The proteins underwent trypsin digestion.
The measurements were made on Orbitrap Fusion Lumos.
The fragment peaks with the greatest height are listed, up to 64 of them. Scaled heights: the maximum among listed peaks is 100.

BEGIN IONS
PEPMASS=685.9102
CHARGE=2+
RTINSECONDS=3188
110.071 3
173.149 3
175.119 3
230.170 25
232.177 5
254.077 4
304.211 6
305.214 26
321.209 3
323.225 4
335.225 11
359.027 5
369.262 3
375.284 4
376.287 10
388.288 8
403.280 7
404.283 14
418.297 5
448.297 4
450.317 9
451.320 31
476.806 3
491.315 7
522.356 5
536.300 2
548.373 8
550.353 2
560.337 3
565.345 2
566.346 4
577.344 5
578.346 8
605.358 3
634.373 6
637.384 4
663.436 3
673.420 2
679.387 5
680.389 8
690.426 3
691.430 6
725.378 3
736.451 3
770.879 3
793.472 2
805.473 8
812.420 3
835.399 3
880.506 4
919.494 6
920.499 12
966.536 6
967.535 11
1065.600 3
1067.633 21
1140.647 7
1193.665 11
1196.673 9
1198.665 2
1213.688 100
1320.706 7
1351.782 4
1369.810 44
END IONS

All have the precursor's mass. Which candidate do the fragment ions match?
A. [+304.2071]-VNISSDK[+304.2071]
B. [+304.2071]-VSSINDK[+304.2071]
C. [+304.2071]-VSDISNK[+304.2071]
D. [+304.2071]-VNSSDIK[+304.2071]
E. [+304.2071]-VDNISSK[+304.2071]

Which one? B, [+304.2071]-VSSINDK[+304.2071].

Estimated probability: 99%
Labelled peaks: intact tag (305.21) | a_1 (376.29) | b_1 (404.28) | y_1 (451.32) | b_2 (491.32) | a_3 (550.35) | b_3-H2O (560.34) | y_2 (566.35) | b_3 (578.35) | a_4 (663.44) | b_4-H2O (673.42) | y_3 (680.39) | b_4 (691.43) | y_4 (793.47) | b_5 (805.47) | y_5 (880.51) | b_6 (920.50) | y_6 (967.54)